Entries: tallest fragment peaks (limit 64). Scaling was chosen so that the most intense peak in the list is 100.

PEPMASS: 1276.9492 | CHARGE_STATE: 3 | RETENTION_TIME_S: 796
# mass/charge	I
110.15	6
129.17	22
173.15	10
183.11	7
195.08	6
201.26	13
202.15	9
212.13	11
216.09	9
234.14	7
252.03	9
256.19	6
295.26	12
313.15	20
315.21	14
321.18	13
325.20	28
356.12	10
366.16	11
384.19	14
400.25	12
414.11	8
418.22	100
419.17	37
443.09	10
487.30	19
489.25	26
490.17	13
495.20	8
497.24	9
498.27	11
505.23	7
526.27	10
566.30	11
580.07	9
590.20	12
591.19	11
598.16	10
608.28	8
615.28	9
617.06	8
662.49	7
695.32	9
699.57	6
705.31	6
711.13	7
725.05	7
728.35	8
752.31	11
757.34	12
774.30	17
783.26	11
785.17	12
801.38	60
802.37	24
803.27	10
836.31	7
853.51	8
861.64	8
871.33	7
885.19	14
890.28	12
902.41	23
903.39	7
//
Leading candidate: DNKEQFMENHNPINSATSISNIISIETPNTAPSSK
Est. probability: 90%
Modified residues: none; Calculated mass: 3827.8272 Da; Intensity explained: 41%; Bonds covered: 9 of 34
Interpreted peaks:
110.15: Imm-H
216.09: y2-H2O
234.14: y2
321.18: y3
400.25: y4-H2O
418.22: y4
419.17: y4 iso1
487.30: b4
489.25: y5
590.20: y6
615.28: b5
801.38: y8
802.37: y8 iso1
902.41: y9
903.39: y9 iso1

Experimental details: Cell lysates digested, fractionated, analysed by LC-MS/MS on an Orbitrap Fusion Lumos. Proteins were digested with trypsin. Instrument used: Orbitrap Fusion Lumos. Fragment masses are of low resolution, good to about 0.5 m/z.